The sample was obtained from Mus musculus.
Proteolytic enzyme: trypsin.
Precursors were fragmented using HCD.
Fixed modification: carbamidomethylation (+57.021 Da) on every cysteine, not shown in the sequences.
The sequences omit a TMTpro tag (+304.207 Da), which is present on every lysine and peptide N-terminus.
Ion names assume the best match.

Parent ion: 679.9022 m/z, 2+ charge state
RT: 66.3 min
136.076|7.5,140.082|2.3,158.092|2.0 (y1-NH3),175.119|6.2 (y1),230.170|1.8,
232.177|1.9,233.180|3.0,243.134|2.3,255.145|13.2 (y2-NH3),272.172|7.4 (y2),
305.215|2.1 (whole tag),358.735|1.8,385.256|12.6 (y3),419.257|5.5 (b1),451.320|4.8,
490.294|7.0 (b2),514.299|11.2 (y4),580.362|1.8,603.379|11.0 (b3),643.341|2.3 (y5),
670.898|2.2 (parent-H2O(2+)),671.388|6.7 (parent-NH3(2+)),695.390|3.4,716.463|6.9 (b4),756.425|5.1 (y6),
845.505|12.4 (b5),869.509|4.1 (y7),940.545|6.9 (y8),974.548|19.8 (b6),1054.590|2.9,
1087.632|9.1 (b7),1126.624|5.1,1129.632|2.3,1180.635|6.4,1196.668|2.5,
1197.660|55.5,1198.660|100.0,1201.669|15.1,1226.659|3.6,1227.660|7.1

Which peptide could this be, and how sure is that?
  NAILEELPR (99%)

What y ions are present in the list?
y1, y2, y3, y4, y5, y6, y7 and y8.

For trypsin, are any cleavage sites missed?
There are none.

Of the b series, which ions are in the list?
b1, b2, b3, b4, b5, b6 and b7.